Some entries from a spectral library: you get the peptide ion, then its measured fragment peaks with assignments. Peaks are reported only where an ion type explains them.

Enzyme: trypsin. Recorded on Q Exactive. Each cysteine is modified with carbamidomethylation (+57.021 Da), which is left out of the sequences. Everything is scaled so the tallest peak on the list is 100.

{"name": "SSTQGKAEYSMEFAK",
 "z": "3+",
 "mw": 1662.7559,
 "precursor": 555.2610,
 "peak_mz": [101.071, 102.056, 104.053, 129.103, 136.076, 147.077, 147.113, 157.061, 175.072, 218.150, 348.120, 365.219, 494.263, 712.334, 1075.470],
 "RelativeIntensity": [22, 34, 14, 100, 85, 35, 36, 7, 17, 24, 6, 21, 7, 24, 16],
 "annotation": ["imm. Q", "imm. E", "imm. M", "y1-H2O", "imm. Y", "a2", "y1", "b2-H2O", "b2", "y2", "int SME", "y3", "y4", "y6", "y9"]}
Assignment confidence: 99%

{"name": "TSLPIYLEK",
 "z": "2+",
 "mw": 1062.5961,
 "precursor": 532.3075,
 "peak_mz": [129.103, 130.087, 136.076, 147.113, 161.092, 171.076, 189.088, 258.147, 276.155, 284.161, 374.209, 389.237, 487.290, 552.303, 665.389, 762.443],
 "RelativeIntensity": [62, 27, 28, 27, 21, 12, 20, 5, 4, 12, 26, 9, 16, 21, 5, 100],
 "annotation": ["y1-H2O", "y1-NH3", "imm. Y", "y1", "a2", "b2-H2O", "b2", "y2-H2O", "y2", "b3-H2O", "int PIY", "y3", "int LPIY", "y4", "y5", "y6"]}
Assignment confidence: 99%

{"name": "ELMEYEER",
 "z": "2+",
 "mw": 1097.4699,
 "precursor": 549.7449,
 "peak_mz": [102.056, 104.053, 136.076, 158.093, 175.120, 215.140, 243.134, 304.162, 596.269, 707.298, 725.311, 856.349],
 "RelativeIntensity": [48, 100, 32, 15, 77, 77, 20, 42, 69, 21, 61, 66],
 "annotation": ["a1", "imm. M", "imm. Y", "y1-NH3", "y1", "a2", "b2", "y2", "y4", "y5-H2O", "y5", "y6"]}
Assignment confidence: 99%

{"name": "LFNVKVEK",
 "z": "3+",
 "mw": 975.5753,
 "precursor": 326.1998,
 "peak_mz": [102.055, 120.081, 129.102, 130.086, 147.113, 228.171, 233.165, 234.124, 258.145, 262.119, 276.155, 342.215, 357.213, 375.225, 441.282, 503.320, 602.383, 699.403, 716.434],
 "RelativeIntensity": [2, 100, 29, 9, 11, 3, 3, 2, 8, 11, 6, 1, 2, 9, 4, 10, 5, 3, 5],
 "annotation": ["imm. E", "imm. F", "y1-H2O", "y1-NH3", "y1", "int VK", "a2", "int FN-CO", "y2-H2O", "int FN", "y2", "b6-H2O(2+)", "y3-H2O", "y3", "int NVKV", "y4", "y5", "y6-NH3", "y6"]}
Assignment confidence: 99%